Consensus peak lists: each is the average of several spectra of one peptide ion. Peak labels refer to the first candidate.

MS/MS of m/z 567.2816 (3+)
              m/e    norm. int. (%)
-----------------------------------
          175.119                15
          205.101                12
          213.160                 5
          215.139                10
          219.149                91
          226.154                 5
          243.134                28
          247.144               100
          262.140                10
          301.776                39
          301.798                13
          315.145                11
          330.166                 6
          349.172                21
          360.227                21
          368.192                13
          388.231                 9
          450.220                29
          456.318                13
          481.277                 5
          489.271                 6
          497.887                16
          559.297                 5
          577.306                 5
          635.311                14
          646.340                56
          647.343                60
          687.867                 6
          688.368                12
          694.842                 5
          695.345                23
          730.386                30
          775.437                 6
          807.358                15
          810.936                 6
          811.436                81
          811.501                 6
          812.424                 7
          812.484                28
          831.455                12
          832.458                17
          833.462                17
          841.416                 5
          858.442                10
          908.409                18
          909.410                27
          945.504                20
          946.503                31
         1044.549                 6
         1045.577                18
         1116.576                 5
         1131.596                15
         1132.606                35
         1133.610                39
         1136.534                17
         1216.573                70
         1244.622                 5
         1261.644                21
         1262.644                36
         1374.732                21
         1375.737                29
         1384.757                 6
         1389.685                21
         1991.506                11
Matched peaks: 262.140 [y_2 +DK], 349.172 [y_3 +S], 450.220 [y_4 +T], 646.340 [y_6 +PV], 831.455 [y_8 +GK], 945.504 [y_9 +N], 247.144 [b_2 +FV], 360.227 [b_3 +L], 489.271 [b_4 +E], 219.149 [a_2]
Top candidate: FVLES[Phospho]VNGKPVTSDK (almost certain)
Elemental formula: C72H119N18O27P
Theoretical neutral mass: 1698.8230 Da
Matched intensity: 27%
Bonds covered: 9 of 14
Protein: Heat shock protein HslJ (hslJ, P52644)
Position in protein: 35-49
Protein's organism: Escherichia coli
Stretches of unproven order: F1-V2, S5-V6, G8-K9, P10-V11, D14-K15

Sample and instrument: Origin (species): Escherichia coli. Fragmented using HCD.